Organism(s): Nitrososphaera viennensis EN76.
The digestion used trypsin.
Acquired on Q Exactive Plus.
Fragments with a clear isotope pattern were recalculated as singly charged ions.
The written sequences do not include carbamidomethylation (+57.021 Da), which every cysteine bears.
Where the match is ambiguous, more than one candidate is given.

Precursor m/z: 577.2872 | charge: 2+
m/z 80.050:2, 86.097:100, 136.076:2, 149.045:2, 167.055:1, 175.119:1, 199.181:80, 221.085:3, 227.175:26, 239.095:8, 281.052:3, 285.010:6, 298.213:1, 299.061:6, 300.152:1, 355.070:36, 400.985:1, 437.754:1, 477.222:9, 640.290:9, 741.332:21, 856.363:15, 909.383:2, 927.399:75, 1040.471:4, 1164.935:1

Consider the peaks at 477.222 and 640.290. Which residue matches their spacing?
Taking the difference yields 163.068, in agreement with tyrosine (Y), residue mass 163.063.

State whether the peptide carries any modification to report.
The answer is no.

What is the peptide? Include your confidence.
IIADTYGGMGR (confidence 99%)

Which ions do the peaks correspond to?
{"86.10": "immonium L/I", "136.08": "immonium Y", "175.12": "y1", "199.18": "a2", "227.18": "b2", "298.21": "b3", "477.22": "y5", "640.29": "y6", "741.33": "y7", "856.36": "y8", "909.38": "y9-H2O", "927.40": "y9", "1040.47": "y10"}